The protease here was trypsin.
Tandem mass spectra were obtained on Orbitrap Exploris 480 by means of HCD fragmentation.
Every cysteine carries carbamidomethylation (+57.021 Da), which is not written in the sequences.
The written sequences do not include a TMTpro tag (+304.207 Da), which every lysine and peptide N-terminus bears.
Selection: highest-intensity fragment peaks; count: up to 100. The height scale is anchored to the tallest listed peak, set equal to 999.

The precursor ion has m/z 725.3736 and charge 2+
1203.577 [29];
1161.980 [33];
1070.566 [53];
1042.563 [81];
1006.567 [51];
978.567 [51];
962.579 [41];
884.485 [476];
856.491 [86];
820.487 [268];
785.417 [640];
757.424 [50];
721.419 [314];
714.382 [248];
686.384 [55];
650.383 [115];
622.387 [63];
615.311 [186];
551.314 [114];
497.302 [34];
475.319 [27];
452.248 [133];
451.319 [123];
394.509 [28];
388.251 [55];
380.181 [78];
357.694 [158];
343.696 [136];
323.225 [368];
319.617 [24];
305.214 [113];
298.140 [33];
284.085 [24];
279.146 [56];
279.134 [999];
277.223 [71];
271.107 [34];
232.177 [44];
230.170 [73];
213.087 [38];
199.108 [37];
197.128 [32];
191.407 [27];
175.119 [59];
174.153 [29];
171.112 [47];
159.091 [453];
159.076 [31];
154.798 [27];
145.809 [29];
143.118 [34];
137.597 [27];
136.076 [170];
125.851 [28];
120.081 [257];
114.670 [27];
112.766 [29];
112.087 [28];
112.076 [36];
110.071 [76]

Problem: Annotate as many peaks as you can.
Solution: 279.134 is y2+ +PY | 380.181 is y3+ +T | 452.248 is b1+ +M(ox) | 615.311 is b2+ +Y | 714.382 is b3+ +V | 785.417 is b4+ +A | 884.485 is b5+ +V | 1070.566 is b6+ +W | 551.314 is b2-CH4SO+ | 650.383 is b3-CH4SO+ | 721.419 is b4-CH4SO+ | 820.487 is b5-CH4SO+ | 1006.567 is b6-CH4SO+ | 686.384 is a3+ | 757.424 is a4+ | 856.491 is a5+ | 1042.563 is a6+ | 143.118 is int. VA-CO | 171.112 is int. VA | 199.108 is int. TP | 136.076 is imm. Y | 159.091 is imm. W | 305.214 is whole tag

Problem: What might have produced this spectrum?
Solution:
* M(ox)YVAVWTPY: almost certain, 99%

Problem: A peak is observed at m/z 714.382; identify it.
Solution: The peak at m/z 714.382 is b3+: the first 3 residues (MYV), charge 1+.

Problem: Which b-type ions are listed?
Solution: b1, b2, b3, b4, b5 and b6.

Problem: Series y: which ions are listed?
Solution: y2 and y3.

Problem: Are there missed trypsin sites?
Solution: Missed cleavages: none.